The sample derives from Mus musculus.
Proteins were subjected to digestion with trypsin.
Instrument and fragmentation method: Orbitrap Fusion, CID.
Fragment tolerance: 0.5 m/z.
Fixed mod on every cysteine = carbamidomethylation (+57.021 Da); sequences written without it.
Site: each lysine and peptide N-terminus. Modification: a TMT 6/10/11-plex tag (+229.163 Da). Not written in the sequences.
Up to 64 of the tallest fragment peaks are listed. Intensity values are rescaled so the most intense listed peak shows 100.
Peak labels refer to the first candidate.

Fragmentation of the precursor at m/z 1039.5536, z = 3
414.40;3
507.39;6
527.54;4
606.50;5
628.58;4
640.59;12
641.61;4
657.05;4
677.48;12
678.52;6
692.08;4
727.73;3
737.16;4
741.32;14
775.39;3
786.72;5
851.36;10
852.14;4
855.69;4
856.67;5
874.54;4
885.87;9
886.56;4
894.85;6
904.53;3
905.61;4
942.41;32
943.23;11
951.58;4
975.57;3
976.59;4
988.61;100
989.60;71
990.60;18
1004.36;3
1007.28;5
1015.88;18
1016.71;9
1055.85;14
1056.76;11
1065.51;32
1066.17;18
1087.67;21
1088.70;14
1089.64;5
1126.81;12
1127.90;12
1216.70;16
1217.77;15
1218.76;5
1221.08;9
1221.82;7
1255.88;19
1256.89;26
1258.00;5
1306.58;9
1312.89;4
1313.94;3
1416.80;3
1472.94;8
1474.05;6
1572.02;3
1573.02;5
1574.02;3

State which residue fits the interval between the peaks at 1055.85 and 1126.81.
The gap equals 70.96 and corresponds to alanine (A), which has a residue mass of 71.04.

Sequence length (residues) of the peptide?
Number of residues: 27.

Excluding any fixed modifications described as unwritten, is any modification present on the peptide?
None to report.

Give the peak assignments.
988.61 y9, 989.60 y9 isotope, 942.41 b16-H2O^2, 1065.51 b18^2, 1087.67 y10, 1255.88 b10, 1015.88 b17^2, 1216.70 y11, 1217.77 y11 isotope, 1088.70 y10 isotope, 1055.85 b8, 677.48 y6, 1126.81 b9, 640.59 b4, 1056.76 b8 isotope, 851.36 b14^2, 885.87 b15-H2O^2, 1221.08 b21^2, 1472.94 b12, 678.52 y6 isotope, 507.39 y4, 1474.05 b12 isotope, 786.72 b13^2, 606.50 y5, 855.69 b6, 527.54 b3, 1312.89 b11, 874.54 y8-NH3, 641.61 b4 isotope, 727.73 b5, 1572.02 b13, 414.40 b2, 1416.80 y13, 1313.94 b11 isotope

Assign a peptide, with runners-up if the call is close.
1) ALLLSQSLAEGCVESLEVPDVAVSNMR: 90%